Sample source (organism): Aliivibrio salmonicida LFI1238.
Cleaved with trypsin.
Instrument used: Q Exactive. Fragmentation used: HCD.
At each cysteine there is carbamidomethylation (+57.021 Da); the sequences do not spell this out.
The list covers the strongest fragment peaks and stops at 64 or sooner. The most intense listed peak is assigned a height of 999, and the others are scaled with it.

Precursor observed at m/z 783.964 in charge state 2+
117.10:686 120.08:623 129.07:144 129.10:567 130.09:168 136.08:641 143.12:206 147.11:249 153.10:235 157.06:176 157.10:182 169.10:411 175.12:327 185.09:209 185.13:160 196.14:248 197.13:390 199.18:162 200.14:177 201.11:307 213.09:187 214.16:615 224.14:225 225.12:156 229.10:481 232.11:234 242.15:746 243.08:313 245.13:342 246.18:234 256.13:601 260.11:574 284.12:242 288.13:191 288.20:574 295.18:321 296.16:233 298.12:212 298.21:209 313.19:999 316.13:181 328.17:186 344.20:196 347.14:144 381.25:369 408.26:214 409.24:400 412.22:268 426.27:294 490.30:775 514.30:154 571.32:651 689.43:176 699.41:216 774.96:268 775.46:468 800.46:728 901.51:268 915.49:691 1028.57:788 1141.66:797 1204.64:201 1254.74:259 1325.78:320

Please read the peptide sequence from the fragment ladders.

The precursor's neutral mass is 1565.913 Da, given m/z 783.964 and charge 2+.

y series (read from the C-terminus; start 19.018, water plus a proton):
y1 175.12: +156.10 = R
y2 288.20: +113.08 = L/I
y4 514.30: +226.10 = a gap that could be E + P
y5 571.32: +57.02 = G
y6 699.41: +128.09 = K
y7 800.46: +101.05 = T
y8 915.49: +115.03 = D
y9 1028.57: +113.08 = L/I
y10 1141.66: +113.09 = L/I
y11 1254.74: +113.08 = L/I
y12 1325.78: +71.04 = A
Gap between the last y ion and the whole peptide (MH+): 241.14 = a gap that could be L/I + Q

b-ion ladder, read starting at the N-terminus, from a single proton (1.007):
b2 242.15: +241.14 = a gap that could be L/I + Q
b3 313.19: +71.04 = A
b4 426.27: +113.08 = L/I

That gives [gap 241.14]ALLLDTKG[gap 226.10]LR; these steps do not settle the rest. Mass does not tell L from I, so L stands for either.

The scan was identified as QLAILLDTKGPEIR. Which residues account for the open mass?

241.14 Da is QL, whose residues add up to 241.143.
226.10 Da is PE, whose residues add up to 226.095.
The peptide's calculated mass is 1565.914 Da.

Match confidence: near certain
Interpreted peaks: {"y1": 175.12, "internal-LA": 185.13, "a2": 214.16, "b2-H2O": 224.14, "b2-NH3": 225.12, "b2": 242.15, "internal-GPE": 284.12, "y2": 288.20, "b3-H2O": 295.18, "b3-NH3": 296.16, "internal-LAI": 298.21, "b3": 313.19, "b4-H2O": 408.26, "b4-NH3": 409.24, "internal-KGPE": 412.22, "b4": 426.27, "y4": 514.30, "y5": 571.32, "y6": 699.41, "precursor-H2O 2+": 774.96, "precursor-NH3 2+": 775.46, "y7": 800.46, "y8": 915.49, "y9": 1028.57, "y10": 1141.66, "y11": 1254.74, "y12": 1325.78}
Another precursor seems to contribute: VCSPMVGTFYGASSPDAKPFVK (3+, m/z 782.38): y1 147.11, y2 246.18, b2 260.11, b3 347.14, y4 490.30, y6 689.43, y8 901.51